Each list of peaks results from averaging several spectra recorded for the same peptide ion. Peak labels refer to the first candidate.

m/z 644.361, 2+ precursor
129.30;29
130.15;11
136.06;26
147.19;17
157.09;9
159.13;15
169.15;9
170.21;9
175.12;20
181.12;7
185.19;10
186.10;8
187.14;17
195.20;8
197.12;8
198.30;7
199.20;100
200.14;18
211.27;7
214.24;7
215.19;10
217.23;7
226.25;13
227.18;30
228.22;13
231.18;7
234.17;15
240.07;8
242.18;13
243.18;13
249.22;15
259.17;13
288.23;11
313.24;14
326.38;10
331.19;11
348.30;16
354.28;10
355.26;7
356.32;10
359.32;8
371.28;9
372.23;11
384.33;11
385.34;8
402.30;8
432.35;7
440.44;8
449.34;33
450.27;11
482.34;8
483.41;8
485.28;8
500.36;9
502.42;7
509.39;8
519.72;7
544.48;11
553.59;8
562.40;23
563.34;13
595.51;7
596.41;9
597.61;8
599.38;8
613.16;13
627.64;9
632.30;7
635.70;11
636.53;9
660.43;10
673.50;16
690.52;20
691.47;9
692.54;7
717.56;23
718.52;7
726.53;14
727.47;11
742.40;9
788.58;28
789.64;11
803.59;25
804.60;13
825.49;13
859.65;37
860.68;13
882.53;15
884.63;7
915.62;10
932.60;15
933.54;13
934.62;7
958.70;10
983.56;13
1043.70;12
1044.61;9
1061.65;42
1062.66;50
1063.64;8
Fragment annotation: y1 +K at 147.19, y2 +S at 234.17, y3 +N at 348.30, y4 +T at 449.34, y5 +I at 562.40, y6 +Q at 690.52, y7 +L at 803.59, y7^2 at 402.30, y8 +E at 932.60, y9 +E at 1061.65, b2 +LI at 227.18, b3 +E at 356.32, b4 +E at 485.28, b6 +LQ at 726.53, y2-NH3 at 217.23, y4-NH3 at 432.35, y8-NH3 at 915.62, a2 at 199.20, precursor-H2O^2 at 635.70, y4 iso1 at 450.27, y6 iso1 at 691.47, y7 iso1 at 804.60
First choice: LIEELQITNSK
Est. probability: 99%
Explained intensity: 32%

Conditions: The biological source of the sample is Zea mays. MS2 fragmentation method: HCD. The fragment scans are low resolution (about ±0.5 m/z).